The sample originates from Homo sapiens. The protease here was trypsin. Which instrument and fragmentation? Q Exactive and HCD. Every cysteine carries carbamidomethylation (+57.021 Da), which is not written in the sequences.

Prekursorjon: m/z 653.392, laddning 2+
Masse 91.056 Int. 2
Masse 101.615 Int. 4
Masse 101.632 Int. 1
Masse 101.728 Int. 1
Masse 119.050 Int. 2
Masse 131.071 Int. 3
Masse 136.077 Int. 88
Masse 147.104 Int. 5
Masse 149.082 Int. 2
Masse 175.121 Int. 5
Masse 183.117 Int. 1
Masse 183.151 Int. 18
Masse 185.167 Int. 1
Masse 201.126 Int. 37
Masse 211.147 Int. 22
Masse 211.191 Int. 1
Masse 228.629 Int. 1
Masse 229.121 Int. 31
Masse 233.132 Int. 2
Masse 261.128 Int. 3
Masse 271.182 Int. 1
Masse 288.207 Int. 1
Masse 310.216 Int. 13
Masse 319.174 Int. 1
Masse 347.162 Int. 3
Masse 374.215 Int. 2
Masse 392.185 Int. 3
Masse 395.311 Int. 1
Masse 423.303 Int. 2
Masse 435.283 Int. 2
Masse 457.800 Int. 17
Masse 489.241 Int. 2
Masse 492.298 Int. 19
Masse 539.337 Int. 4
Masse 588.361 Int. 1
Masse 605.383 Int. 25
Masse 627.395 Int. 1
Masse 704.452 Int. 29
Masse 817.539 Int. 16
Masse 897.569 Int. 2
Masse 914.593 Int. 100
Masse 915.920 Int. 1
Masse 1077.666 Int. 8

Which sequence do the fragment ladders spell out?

The precursor ion at m/z 653.392 carries charge 2+, so its neutral mass is 1304.769 Da.

With water plus a proton (19.018) as the starting point, the y ladder from the C-terminus reads:
y1 175.121: +156.103 = R
y2 288.207: +113.086 = L/I
y4 492.298: +204.091 = a gap that could be F + G
y5 605.383: +113.085 = L/I
y6 704.452: +99.069 = V
y7 817.539: +113.087 = L/I
y8 914.593: +97.054 = P
y9 1077.666: +163.073 = Y
Intact peptide (MH+) less the final y ion: 228.11 = a gap that could be D + L/I, or E + V, or M + P

Beginning at a proton (1.007), read the b ions from the N-terminus:
b2 229.121: +228.114 = a gap that could be D + L/I, or E + V
b3 392.185: +163.064 = Y
b4 489.241: +97.056 = P

Combined: <gap 228.114>YPLVL<gap 204.091>LR. These steps give only the mass of each gap. L is written for L/I.

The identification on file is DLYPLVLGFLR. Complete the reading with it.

DL accounts for the 228.114 gap (calc. 228.111).
GF accounts for the 204.091 gap (calc. 204.090).
Total: 1304.749 Da calculated, 1304.769 Da from the precursor.

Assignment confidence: confident
Fragment assignments:
- 136.077: Y immonium
- 175.121: y(1)
- 183.151: int PL-CO
- 201.126: a(2)
- 211.147: int PL
- 229.121: b(2)
- 233.132: int YP-CO
- 261.128: int YP
- 271.182: y(2)-NH3
- 288.207: y(2)
- 310.216: int PLV
- 374.215: int LYP
- 392.185: b(3)
- 423.303: int PLVL
- 457.800: y(8)++
- 489.241: b(4)
- 492.298: y(4)
- 539.337: y(9)++
- 588.361: y(5)-NH3
- 605.383: y(5)
- 627.395: int PLVLGF
- 704.452: y(6)
- 817.539: y(7)
- 897.569: y(8)-NH3
- 914.593: y(8)
- 1077.666: y(9)